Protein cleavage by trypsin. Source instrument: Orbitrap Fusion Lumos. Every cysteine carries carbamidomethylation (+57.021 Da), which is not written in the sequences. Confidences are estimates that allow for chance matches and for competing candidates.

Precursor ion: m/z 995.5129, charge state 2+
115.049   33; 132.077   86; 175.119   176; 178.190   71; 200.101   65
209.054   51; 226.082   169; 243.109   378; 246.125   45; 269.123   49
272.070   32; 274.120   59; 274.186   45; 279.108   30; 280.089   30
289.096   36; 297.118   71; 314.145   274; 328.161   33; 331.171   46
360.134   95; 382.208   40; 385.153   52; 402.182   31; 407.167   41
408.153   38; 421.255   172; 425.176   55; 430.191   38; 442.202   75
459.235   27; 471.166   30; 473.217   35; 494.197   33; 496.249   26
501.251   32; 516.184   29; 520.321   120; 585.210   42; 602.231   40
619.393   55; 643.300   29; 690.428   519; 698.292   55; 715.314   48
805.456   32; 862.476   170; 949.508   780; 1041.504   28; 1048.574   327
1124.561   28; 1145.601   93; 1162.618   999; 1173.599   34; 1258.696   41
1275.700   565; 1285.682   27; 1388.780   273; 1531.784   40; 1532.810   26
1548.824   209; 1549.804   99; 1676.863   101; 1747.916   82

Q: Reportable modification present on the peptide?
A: The answer is no.

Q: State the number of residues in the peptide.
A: Number of residues: 18.

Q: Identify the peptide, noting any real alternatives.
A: NQAQCLINVSGDAVVFVR (99%)

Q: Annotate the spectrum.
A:
ion	m/z
y1	175.119
y2	274.186
y3	421.255
y4	520.321
y5	619.393
y6	690.428
y7	805.456
y8	862.476
y9	949.508
y10	1048.574
y11	1162.618
y12	1275.700
y13	1388.780
y14	1548.824
y15	1676.863
y16	1747.916
b2	243.109
b3	314.145
b4	442.202
b5	602.231
b6	715.314
b9	1041.504
y11-NH3	1145.601
y14-NH3	1531.784
b2-NH3	226.082
b3-NH3	297.118
b4-NH3	425.176
b5-NH3	585.210
b6-NH3	698.292
int. QA	200.101
int. CL-CO	246.125
int. CL	274.120
int. QC	289.096
int. QAQ	328.161
int. AQC	360.134
int. QCL	402.182
int. AQCL	473.217
int. CLIN	501.251

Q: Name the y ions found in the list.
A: y1, y2, y3, y4, y5, y6, y7, y8, y9, y10, y11, y12, y13, y14, y15 and y16.

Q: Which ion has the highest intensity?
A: The peak at m/z 1162.618 comes from y11, that is, the last 11 residues (NVSGDAVVFVR), charge 1+.